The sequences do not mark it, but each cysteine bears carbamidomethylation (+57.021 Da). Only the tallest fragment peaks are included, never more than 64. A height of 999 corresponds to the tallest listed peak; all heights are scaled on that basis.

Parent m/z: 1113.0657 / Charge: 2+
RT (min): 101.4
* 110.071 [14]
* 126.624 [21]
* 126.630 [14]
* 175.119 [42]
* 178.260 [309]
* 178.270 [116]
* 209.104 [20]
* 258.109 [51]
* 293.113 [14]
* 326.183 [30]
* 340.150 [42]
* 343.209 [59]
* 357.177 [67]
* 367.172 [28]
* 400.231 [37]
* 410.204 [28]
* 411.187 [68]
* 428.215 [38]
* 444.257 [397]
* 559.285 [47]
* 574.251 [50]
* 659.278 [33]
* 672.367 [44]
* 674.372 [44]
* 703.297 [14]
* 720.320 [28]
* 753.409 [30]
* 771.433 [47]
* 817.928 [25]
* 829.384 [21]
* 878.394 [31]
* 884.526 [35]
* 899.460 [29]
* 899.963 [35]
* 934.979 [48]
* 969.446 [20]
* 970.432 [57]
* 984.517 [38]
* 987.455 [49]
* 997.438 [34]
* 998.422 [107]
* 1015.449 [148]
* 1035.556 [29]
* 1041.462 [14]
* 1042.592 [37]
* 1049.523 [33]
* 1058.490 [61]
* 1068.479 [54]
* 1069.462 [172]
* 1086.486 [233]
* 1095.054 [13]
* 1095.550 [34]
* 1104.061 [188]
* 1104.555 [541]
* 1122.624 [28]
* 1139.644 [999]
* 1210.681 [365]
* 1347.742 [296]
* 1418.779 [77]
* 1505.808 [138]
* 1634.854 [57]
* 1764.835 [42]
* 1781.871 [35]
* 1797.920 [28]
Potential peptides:
- QEVAYESAHAPGTIVIDTPAR (0.99)
Modifications: none; Formula: C97H153N27O33; Monoisotopic mass: 2224.1124 Da; Error: +2.0 ppm; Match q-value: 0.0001; Protein match: Hypothetical conserved protein (RHE_CH01309, Q2KAM2); Location: 55-75; Species: Rhizobium etli
Fragment annotation:
y1: 175.119
y3: 343.209
y4: 444.257
y5: 559.285
y6: 672.367
y7: 771.433
y8: 884.526
y10: 1042.592
y11: 1139.644
y12: 1210.681
y13: 1347.742
y13++: 674.372
y14: 1418.779
y15: 1505.808
y15++: 753.409
y16: 1634.854
y16++: 817.928
y17: 1797.920
y17++: 899.460
y18++: 934.979
y19++: 984.517
b2: 258.109
b3: 357.177
b4: 428.215
b6: 720.320
b8: 878.394
b9: 1015.449
b10: 1086.486
b17: 1781.871
y3-NH3: 326.183
y11-NH3: 1122.624
b3-NH3: 340.150
b4-H2O: 410.204
b4-NH3: 411.187
b5-NH3: 574.251
b6-NH3: 703.297
b9-H2O: 997.438
b9-NH3: 998.422
b10-H2O: 1068.479
b10-NH3: 1069.462
b17-NH3: 1764.835
a9: 987.455
a10: 1058.490
precursor-H2O++: 1104.061
precursor-NH3++: 1104.555
AH internal: 209.104
YE internal: 293.113
SAHA internal: 367.172
imm H: 110.071
y17++ iso1: 899.963

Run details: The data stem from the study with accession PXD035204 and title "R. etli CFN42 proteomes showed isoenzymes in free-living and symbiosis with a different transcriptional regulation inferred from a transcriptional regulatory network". Species of origin: Rhizobium etli CFN 42. For digestion, trypsin was used. Acquisition details: instrument LTQ, fragmentation HCD.